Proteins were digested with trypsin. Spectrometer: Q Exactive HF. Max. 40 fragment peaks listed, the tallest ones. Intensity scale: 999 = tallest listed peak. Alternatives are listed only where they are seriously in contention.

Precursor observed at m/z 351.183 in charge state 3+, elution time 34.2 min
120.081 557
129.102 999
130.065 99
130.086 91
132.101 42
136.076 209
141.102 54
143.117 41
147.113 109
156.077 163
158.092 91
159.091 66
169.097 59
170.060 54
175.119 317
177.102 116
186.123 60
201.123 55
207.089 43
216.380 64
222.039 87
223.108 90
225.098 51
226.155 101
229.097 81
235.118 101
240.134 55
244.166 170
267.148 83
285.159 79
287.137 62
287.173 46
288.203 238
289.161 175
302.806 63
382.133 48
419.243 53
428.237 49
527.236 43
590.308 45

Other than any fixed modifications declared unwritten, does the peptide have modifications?
No, none to report.

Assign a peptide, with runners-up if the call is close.
GFKENGMIR (near certain)

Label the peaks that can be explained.
175.12 [y1], 288.20 [y2], 419.24 [y3], 590.31 [y5], 158.09 [y1-NH3], 223.11 [b4-NH3²⁺], 177.10 [a2], 120.08 [imm F]

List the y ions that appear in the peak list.
y1, y2, y3 and y5.

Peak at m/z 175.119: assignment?
Ion: y1. m/z: 175.119. Corresponds to the last residue (R), charge 1+.